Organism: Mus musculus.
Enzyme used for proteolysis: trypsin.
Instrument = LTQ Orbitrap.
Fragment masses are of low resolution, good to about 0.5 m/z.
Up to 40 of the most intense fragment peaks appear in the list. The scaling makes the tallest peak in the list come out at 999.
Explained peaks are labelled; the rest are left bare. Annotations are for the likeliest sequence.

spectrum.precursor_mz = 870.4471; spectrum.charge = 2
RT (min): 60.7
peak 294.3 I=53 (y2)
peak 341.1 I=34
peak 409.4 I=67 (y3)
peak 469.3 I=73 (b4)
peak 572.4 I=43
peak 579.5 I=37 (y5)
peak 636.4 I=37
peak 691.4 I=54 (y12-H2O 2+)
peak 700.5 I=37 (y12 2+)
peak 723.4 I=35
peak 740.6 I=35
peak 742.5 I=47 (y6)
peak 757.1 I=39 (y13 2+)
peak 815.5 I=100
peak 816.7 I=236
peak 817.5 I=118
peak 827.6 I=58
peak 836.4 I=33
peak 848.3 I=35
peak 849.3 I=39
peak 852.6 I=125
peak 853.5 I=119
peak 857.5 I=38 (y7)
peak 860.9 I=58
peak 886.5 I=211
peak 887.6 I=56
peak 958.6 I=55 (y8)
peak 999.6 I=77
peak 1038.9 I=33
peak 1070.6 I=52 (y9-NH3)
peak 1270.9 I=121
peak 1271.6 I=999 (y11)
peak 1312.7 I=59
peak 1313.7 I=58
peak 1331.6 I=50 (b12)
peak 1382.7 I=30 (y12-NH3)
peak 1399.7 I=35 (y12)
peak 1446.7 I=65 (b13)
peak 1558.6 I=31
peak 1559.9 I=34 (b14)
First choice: LNIQPSETDYAVDIR(+6) [99%]
Monoisotopic mass: 1738.8833 Da; Precursor mass error: -2.1 ppm; Share of listed intensity explained: 50%; Cleavages seen: 10 of 14; Protein: UDP-glucose:glycoprotein glucosyltransferase 1 (Uggt1, Q6P5E4); Precursor neutral mass: 1738.880 Da; Order taken from the database: L1-N2, P5-E7, A11-V12